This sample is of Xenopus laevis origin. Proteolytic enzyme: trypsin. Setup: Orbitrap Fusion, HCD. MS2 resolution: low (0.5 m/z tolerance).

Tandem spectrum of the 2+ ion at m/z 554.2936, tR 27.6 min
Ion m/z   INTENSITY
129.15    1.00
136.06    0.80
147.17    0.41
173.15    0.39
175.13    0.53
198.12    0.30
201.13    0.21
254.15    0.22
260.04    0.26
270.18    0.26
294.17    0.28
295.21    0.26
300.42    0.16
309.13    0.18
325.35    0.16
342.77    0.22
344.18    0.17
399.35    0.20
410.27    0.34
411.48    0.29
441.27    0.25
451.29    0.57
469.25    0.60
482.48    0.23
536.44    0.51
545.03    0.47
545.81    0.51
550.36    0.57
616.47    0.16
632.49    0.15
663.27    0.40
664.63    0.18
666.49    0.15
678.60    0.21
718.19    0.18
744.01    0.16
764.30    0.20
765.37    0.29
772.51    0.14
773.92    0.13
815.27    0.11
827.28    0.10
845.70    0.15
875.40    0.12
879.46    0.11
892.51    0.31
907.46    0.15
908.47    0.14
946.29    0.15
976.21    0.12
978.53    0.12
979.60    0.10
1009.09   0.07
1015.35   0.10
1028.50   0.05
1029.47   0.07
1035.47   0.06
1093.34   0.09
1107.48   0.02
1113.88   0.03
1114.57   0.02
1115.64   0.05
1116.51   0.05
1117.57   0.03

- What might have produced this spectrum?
  QSQTIVFER
Estimated probability: 99%

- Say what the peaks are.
  y1 = 175.13; b2-H2O = 198.12; b3 = 344.18; y3 = 451.29; p-H2O++ = 545.03; y4 = 550.36; y5 = 663.27; y6 = 764.30; y7 = 892.51

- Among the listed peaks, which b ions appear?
  b3.

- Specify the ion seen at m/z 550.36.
  That's y4 at m/z 550.36, in other words the last 4 residues (VFER), charge 1+.